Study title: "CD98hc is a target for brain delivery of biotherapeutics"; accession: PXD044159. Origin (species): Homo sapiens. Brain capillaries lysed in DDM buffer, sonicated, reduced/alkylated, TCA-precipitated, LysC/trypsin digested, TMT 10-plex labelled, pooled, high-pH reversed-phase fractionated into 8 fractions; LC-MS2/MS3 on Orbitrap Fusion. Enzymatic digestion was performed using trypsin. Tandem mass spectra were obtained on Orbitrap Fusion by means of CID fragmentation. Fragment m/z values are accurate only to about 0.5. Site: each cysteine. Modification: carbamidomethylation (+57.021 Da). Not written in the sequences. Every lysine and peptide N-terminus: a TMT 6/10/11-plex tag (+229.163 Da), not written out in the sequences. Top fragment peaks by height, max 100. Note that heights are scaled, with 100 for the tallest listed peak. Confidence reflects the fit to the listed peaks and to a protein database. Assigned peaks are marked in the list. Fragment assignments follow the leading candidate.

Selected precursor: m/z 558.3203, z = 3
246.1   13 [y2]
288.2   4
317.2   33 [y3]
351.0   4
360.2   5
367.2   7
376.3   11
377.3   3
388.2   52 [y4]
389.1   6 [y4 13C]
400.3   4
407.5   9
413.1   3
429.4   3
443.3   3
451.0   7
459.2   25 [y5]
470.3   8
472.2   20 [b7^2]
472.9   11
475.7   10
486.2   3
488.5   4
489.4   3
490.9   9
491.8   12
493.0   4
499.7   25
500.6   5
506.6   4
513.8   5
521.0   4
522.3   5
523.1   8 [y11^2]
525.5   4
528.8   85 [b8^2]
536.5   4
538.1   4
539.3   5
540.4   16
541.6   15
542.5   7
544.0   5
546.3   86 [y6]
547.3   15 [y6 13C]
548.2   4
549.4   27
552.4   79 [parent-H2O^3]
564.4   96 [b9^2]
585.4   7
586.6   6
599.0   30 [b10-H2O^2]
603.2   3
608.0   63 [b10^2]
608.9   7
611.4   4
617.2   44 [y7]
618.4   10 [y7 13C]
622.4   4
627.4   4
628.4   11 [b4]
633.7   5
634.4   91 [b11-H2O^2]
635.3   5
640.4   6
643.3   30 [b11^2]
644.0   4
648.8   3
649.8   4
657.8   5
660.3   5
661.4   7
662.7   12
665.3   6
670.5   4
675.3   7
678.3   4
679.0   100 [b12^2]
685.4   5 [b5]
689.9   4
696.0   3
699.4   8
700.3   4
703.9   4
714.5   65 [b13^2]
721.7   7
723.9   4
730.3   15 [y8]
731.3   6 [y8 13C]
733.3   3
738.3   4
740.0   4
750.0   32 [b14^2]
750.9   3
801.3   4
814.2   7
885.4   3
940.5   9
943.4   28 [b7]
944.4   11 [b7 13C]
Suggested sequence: ATLLGEELASAAAAR
Confidence: firm, 99%
Modified residues: only the fixed ones
Molecular formula: C69[13C]4H126N19[15N]O24
Calculated mass: 1671.9358 Da
Precursor error: +1.9 ppm
From protein: Calcium-binding and coiled-coil domain-containing protein 1 (CALCOCO1, Q9P1Z2)
Taxon: Homo sapiens
Precursor neutral mass: 1671.939 Da
Stretches of unproven order: A1-L4